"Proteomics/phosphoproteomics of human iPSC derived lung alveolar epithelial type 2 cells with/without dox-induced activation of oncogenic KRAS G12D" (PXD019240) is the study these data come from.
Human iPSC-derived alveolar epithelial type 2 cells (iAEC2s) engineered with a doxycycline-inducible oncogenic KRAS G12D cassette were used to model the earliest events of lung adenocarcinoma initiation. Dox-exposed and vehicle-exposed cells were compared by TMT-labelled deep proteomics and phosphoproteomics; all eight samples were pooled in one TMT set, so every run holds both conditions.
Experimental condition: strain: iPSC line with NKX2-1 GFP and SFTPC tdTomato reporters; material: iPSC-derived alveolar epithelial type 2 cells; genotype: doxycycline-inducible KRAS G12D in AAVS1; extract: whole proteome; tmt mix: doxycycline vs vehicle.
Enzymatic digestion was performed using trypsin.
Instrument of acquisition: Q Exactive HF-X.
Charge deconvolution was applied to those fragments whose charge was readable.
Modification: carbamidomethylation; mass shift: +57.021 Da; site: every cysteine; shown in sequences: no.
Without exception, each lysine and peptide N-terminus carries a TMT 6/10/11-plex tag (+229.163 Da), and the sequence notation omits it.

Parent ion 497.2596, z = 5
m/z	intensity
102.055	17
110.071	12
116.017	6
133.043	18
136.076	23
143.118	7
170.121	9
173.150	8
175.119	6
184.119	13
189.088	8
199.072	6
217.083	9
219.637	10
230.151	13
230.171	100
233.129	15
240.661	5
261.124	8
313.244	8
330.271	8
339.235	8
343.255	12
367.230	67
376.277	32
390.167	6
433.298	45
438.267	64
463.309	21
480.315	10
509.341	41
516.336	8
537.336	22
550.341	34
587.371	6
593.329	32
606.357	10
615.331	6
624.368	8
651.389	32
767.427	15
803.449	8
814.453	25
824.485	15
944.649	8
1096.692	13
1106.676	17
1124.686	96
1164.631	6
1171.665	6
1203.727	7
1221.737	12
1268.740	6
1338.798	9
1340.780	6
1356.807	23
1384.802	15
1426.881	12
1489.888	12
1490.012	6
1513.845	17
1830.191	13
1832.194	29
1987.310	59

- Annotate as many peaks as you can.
  y1 +K	376.277
y2 +G	433.298
y3 +C	593.329
b1 +I	343.255
b2 +H	480.315
b2++	240.661
b5 +TGE	767.427
b6 +K	1124.686
b7 +P	1221.737
b8 +Y	1384.802
b9 +E	1513.845
b6-H2O	1106.676
b7-H2O	1203.727
a6	1096.692
a8	1356.807
int(PYE)	390.167
immonium E	102.055
immonium H	110.071
immonium C(cam)	133.043
immonium Y	136.076
cleaved tag	230.171

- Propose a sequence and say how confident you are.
  IHTGEKPYECSECGK, probability 90%; or LHTGEKPYECSECGK, probability 10%

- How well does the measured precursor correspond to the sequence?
  That is an error of +0.6 ppm, since the calculated m/z is 497.2593.

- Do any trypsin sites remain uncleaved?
  No missed cleavages.

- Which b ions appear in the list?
  b1, b2, b5, b6, b7, b8 and b9.

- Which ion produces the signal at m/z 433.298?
  Ion y2 is the peak at m/z 433.298: the last 2 residues (GK), charge 1+.